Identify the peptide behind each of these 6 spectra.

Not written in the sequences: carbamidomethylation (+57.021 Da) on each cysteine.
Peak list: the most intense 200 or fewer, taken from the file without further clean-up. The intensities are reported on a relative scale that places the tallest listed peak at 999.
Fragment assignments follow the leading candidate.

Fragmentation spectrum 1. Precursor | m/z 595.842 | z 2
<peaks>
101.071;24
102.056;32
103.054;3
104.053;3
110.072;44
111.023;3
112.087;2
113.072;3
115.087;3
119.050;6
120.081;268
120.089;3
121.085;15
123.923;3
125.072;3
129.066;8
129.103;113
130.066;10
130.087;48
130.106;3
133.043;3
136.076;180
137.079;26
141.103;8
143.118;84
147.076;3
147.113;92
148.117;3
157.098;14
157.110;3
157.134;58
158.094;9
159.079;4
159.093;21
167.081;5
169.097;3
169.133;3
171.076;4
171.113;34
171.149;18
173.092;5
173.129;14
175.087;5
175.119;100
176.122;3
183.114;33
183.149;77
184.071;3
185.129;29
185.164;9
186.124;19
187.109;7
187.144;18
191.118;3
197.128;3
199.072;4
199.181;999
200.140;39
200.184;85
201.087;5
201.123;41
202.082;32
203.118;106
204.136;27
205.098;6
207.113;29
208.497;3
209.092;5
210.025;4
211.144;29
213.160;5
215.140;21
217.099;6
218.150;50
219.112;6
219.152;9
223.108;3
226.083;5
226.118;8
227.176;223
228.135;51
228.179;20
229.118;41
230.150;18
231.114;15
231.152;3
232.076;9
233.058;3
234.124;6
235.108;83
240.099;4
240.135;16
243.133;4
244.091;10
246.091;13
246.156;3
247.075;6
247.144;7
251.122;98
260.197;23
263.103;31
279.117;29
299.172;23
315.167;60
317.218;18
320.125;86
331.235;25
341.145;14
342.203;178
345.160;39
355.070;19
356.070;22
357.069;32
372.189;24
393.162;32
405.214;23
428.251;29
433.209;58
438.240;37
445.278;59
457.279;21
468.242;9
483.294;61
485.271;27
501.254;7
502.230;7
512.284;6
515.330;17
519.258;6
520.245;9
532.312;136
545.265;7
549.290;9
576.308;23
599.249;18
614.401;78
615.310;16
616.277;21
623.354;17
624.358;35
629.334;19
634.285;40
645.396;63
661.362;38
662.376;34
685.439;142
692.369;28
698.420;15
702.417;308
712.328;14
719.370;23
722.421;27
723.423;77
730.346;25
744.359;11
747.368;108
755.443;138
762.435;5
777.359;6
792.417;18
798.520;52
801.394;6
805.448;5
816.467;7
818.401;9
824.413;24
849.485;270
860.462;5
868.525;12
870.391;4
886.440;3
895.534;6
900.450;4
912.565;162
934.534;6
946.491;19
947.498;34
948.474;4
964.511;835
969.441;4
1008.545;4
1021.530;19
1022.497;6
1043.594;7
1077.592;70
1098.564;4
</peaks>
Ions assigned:
199.181  a2
964.511  y9
702.417  y7
849.485  y8
120.081  immonium F
227.176  b2
342.203  b3
532.312  y5
129.103  y1-H2O
147.113  y1
320.125  int DFG
200.184  a2 M+1
143.118  int GL-CO
235.108  int DF-CO
1077.592  y10
645.396  y6
315.167  int LSN
445.278  y4
433.209  int IDFG
157.134  int IA-CO
228.135  int NI
218.150  y2
130.087  y1-NH3
229.118  int ID
201.123  y2-NH3
200.140  y2-H2O
171.113  int GL
202.082  int SN
263.103  int DF
185.129  int IA
428.251  y4-NH3
331.235  y3
372.189  int GLSN
405.214  int FGLS
299.172  int NIA
228.179  b2 M+1
121.085  immonium F M+1
219.152  y2 M+1
205.098  int FG
148.117  y1 M+1
184.071  int SN-H2O
130.106  y1-H2O M+1
Proposed peptides:
* LIDFGLSNIAK | near certain, 99%
Formula: C55H91N13O16
Calculated monoisotopic mass: 1189.6707 Da
Explained intensity: 60%
Cleavages seen: 10 of 10
From protein: Serine/threonine protein kinase, putative (Tb03.26J7.970, D6XE12)
Location: 150-160

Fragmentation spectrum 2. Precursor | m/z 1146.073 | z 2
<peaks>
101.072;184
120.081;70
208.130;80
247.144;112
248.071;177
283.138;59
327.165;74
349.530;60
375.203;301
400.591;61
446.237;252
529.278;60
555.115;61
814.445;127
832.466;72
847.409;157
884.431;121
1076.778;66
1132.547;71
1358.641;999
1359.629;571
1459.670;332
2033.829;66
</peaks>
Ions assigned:
1358.641  y12
1459.670  y13
375.203  b3
446.237  b4
101.072  immonium Q
847.409  y7
814.445  b8-H2O
247.144  b2
832.466  b8
1132.547  y10
120.081  immonium F
529.278  b5-H2O
Proposed peptides:
* FVQATTALTPEGEVSLEQENK | very likely, 90%
Formula: C99H159N25O37
Calculated monoisotopic mass: 2290.1329 Da
Explained intensity: 66%
Cleavages seen: 7 of 20
From protein: Eukaryotic translation initiation factor 3 subunit E (Tb11.01.3420, Q383C1)
Location: 37-57

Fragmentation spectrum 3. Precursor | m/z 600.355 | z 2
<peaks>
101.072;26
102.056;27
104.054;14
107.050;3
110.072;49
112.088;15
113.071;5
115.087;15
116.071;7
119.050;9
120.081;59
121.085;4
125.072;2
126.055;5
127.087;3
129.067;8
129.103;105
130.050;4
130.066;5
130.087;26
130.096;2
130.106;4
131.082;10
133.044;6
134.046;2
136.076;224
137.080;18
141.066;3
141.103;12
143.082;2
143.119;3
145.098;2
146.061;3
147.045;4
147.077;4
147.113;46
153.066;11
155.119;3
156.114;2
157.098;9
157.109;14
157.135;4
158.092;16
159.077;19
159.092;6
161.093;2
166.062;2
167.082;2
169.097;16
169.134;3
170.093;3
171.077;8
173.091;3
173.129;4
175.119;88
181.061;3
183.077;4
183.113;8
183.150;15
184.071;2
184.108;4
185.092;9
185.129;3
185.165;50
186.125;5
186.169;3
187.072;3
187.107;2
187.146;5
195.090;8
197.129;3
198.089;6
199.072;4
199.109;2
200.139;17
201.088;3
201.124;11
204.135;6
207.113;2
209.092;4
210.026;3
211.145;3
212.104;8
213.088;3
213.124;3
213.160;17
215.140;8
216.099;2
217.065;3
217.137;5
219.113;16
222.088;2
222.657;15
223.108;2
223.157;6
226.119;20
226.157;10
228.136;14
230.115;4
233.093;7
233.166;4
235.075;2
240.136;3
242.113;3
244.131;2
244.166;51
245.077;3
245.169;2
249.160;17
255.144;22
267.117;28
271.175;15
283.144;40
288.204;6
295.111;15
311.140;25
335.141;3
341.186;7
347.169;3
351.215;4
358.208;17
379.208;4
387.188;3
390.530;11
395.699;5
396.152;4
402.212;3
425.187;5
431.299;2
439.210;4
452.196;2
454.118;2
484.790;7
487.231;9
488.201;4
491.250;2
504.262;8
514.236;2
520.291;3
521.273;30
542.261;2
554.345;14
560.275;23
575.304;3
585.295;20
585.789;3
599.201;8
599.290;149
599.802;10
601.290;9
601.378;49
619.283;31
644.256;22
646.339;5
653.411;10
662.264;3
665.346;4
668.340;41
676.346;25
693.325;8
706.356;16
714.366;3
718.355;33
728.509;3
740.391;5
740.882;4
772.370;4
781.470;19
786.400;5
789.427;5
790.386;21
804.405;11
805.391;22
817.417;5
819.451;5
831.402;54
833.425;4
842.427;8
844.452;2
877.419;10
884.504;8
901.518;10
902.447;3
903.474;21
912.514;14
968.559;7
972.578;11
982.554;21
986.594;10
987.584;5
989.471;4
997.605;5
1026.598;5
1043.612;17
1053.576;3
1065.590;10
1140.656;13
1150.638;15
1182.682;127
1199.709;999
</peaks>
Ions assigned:
1199.709  prec
175.119  y1
101.072  immonium Q
781.470  b8
1043.612  y10
158.092  y1-NH3
112.088  immonium R-NH3
271.175  y2-NH3
104.054  immonium M
157.109  y1-H2O
554.345  b6
912.514  b9
972.578  y9
653.411  b7
884.504  y8-NH3
288.204  y2
1026.598  y10-NH3
402.212  y3-NH3
Proposed peptides:
* RAAGVVVQMIR | very likely, 90%
Formula: C51H94N18O13S
Calculated monoisotopic mass: 1198.6968 Da
Explained intensity: 35%
Cleavages seen: 7 of 10
From protein: RuvB-like helicase (Tb04.29M18.640, Q583J3)
Location: 52-62

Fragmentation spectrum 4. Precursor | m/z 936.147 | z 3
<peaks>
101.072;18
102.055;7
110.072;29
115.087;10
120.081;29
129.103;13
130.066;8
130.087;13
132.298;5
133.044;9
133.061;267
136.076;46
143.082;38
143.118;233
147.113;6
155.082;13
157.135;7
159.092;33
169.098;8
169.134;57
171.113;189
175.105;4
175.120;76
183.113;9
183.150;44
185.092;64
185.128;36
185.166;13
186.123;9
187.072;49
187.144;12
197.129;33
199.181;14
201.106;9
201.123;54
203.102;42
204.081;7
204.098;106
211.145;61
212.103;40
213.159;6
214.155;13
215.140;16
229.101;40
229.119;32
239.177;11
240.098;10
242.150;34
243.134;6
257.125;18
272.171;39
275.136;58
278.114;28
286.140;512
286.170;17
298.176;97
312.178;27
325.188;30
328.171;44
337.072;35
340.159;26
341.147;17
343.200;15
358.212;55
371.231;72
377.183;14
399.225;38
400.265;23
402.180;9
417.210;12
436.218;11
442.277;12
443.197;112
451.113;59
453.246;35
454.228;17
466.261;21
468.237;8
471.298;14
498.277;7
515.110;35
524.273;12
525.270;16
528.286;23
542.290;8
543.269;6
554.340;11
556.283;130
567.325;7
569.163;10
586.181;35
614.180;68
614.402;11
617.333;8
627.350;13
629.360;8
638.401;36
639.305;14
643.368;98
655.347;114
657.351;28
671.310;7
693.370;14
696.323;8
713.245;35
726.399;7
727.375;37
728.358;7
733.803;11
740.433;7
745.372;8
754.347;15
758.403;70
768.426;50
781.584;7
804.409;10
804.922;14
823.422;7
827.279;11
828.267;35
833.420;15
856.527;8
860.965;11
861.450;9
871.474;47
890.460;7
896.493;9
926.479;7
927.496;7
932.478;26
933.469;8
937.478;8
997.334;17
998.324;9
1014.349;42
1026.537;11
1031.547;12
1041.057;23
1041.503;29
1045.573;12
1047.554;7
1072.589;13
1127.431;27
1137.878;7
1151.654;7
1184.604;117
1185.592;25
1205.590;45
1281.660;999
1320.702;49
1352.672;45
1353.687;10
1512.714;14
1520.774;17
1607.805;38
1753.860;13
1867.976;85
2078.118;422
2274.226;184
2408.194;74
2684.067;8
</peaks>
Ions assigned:
1281.660  y11
286.140  b3
143.118  a2
171.113  b2
556.283  int PMVDL
1184.604  y10
655.347  int PMVDLV
443.197  int PMVD
643.368  y5
175.120  y1
2408.194  y21
371.231  a4
758.403  y6
211.145  int LP
201.123  int LD-CO
187.072  int DA
871.474  y7
1352.672  y12
183.150  int LP-CO
328.171  int PMV
229.101  int PM
399.225  b4
242.150  int IQ
229.119  int LD
120.081  immonium F
110.072  immonium H
312.178  y2
101.072  immonium Q
1512.714  y13
185.166  int LV-CO
214.155  int IQ-CO
1753.860  y15
524.273  int PPTDI
1353.687  y12 M+1
133.044  immonium C(cam)
402.180  int IQC
201.106  int PM-CO
169.098  int AP
726.399  b7
213.159  int LV
Proposed peptides:
* GLDLPMVDLVIQCAPPTDIDAFIHR | near certain, 99%
Formula: C125H200N32O37S2
Calculated monoisotopic mass: 2805.4194 Da
Explained intensity: 51%
Cleavages seen: 14 of 24
From protein: RNA helicase (Tb05.45E22.770, Q57Z07)
Location: 360-384

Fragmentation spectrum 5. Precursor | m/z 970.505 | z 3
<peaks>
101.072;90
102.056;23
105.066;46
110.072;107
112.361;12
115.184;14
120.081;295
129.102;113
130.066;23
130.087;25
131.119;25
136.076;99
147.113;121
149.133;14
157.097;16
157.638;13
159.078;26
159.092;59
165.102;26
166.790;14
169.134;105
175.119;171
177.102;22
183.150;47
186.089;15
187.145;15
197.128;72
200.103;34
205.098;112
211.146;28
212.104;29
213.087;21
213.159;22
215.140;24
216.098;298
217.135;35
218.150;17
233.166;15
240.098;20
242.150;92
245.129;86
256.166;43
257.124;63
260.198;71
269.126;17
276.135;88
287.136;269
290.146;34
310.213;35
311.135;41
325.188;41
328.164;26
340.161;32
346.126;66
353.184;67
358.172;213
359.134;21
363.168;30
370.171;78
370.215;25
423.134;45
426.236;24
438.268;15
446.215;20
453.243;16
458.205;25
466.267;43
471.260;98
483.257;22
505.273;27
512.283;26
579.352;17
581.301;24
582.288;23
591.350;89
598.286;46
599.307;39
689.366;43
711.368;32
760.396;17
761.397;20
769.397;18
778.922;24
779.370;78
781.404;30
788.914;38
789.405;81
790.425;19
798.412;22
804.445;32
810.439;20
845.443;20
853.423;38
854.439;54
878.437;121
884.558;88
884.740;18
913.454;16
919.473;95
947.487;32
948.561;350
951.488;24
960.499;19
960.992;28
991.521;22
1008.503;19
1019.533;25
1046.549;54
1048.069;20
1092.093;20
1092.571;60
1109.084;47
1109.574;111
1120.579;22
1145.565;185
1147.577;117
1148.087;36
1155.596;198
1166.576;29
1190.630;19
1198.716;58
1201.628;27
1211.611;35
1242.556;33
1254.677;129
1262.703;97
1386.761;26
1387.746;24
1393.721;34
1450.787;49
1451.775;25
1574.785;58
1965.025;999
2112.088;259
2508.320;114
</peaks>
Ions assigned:
1965.025  y17
216.098  b2
120.081  immonium F
287.136  b3
2112.088  y18
358.172  b4
1155.596  y9
1254.677  y10
147.113  y1
1147.577  y20-NH3(2+)
129.102  y1-H2O
110.072  immonium H
471.260  b5
919.473  y7
242.150  int LQ
101.072  immonium Q
245.129  int FP
370.171  int PGSQ
260.198  y2
257.124  int QQ
159.092  immonium W
598.286  int PGSQLD
256.166  int AAL
599.307  b6
1148.087  y20-NH3(2+) M+1
217.135  int FP-CO
1211.611  y21-NH3(2+)
200.103  int QA
804.445  y6
340.161  b4-H2O
505.273  y4
328.164  int QQA
130.087  y1-NH3
581.301  b6-H2O
582.288  b6-NH3
483.257  int PGSQL
798.412  b8
213.159  int LV
269.126  b3-H2O
453.243  b5-H2O
Proposed peptides:
* SQAALQQAFPGSQLDLVHVDWLNMLK | near certain, 99%
Formula: C131H205N35O38S
Calculated monoisotopic mass: 2908.4905 Da
Explained intensity: 51%
Cleavages seen: 14 of 25
From protein: Synaptojanin (N-terminal domain), putative (Tb07.28B13.570, Q57WG4)
Location: 403-428

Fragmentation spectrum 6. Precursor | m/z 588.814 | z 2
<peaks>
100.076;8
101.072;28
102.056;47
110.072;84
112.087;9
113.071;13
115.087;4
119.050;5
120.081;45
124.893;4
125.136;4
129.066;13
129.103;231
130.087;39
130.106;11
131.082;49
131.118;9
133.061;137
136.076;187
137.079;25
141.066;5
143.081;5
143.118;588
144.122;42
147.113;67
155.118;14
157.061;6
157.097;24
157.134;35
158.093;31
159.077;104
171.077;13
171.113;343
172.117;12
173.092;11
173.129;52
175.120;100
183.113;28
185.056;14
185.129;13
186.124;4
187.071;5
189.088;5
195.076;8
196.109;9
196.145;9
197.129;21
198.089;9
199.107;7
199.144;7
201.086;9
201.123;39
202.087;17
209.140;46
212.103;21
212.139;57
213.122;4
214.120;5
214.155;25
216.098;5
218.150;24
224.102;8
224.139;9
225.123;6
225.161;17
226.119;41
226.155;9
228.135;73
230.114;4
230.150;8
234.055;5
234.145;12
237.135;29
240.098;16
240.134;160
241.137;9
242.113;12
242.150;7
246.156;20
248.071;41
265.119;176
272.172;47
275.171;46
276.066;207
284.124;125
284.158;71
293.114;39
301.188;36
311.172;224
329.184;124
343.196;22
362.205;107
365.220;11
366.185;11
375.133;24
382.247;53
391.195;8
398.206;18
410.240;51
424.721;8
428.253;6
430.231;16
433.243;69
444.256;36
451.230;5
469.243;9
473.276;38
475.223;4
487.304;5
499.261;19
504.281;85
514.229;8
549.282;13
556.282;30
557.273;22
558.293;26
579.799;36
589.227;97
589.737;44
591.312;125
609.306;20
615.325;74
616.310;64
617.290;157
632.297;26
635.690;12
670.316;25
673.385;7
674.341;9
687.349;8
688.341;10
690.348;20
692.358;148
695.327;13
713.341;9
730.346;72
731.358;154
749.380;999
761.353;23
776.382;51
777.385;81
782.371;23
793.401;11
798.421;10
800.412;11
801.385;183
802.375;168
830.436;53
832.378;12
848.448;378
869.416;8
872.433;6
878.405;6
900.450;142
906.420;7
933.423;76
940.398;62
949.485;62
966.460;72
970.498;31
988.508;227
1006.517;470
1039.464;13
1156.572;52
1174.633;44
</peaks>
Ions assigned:
749.380  y9
143.118  a2
1006.517  y12
848.448  y10
171.113  b2
129.103  y1-H2O
988.508  y12-H2O
311.172  b4-H2O
692.358  y8
591.312  y7
329.184  b4
362.205  y4
159.077  int GT
504.281  y6
228.135  b3
433.243  y5
147.113  y1
830.436  y10-H2O
410.240  b5-H2O
131.082  int GT-CO
275.171  y3
144.122  a2 M+1
130.087  y1-NH3
201.123  y2-NH3
301.188  a4
101.072  int GA-CO
157.097  int VG
218.150  y2
212.103  int SAA-H2O
171.077  int TS-H2O
129.066  int GA
172.117  b2 M+1
366.185  y9-H2O(2+)
130.106  y1-H2O M+1
198.089  int ASG-H2O
674.341  y8-H2O
428.253  b5
216.098  int ASG
143.081  int AA
189.088  int TS
141.066  int GT-H2O
115.087  int AA-CO
230.114  int SAA
Proposed peptides:
* AVGTVGTSAASGAK | near certain, 99%
Formula: C48H85N15O19
Calculated monoisotopic mass: 1175.6146 Da
Explained intensity: 52%
Cleavages seen: 12 of 13
From protein: S-adenosylmethionine decarboxylase proenzyme (P50244)
Location: 356-369

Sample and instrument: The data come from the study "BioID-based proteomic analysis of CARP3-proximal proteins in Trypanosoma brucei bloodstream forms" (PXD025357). Sample organism: Trypanosoma brucei. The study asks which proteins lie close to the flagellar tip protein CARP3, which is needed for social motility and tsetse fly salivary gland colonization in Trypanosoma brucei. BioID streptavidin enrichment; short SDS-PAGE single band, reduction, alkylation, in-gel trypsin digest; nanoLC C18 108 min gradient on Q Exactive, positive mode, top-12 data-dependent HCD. Enzymatic digestion was performed using trypsin. Measurements were performed with Q Exactive as the instrument. Multiply charged fragments may be listed at their singly charged m/z, since the data were charge-deconvoluted.